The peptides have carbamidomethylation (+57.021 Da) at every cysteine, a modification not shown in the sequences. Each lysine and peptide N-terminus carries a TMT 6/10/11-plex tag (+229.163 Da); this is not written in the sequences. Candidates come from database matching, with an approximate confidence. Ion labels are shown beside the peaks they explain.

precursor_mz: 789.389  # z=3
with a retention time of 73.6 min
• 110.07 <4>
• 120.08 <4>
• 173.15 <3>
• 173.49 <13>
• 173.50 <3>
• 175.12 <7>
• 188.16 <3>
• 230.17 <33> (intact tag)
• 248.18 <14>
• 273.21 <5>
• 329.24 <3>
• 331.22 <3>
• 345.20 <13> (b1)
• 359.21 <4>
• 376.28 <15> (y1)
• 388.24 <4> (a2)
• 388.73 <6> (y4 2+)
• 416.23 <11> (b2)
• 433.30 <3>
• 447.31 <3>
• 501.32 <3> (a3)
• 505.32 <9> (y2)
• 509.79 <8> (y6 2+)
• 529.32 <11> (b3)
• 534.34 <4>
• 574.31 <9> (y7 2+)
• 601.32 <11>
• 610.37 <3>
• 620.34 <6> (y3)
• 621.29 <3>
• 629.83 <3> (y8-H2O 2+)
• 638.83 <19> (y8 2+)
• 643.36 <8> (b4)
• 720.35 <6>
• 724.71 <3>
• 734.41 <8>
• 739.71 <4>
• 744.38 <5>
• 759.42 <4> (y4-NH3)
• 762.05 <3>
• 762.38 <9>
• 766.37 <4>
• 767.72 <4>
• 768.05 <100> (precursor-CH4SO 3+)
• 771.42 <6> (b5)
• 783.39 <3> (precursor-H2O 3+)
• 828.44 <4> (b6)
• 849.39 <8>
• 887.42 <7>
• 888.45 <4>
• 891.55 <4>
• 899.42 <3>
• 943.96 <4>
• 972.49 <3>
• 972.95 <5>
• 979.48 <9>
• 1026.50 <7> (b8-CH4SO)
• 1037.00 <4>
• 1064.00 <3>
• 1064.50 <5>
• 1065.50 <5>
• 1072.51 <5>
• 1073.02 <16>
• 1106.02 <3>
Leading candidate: DAINQGM(+15.99)DEELERDEK
Conf.: very strong, 99%
PTMs: oxidation on M7 | Calculated monoisotopic mass: 2365.1473 Da | Backbone bonds with an ion: 13 of 15 | Precursor neutral mass: 2365.145 Da

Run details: The sample originates from Sus scrofa domesticus. Experimental condition: strain: Large White; material: myocardial tissue. Enzyme: trypsin. Instrument and fragmentation method: Orbitrap Fusion, HCD.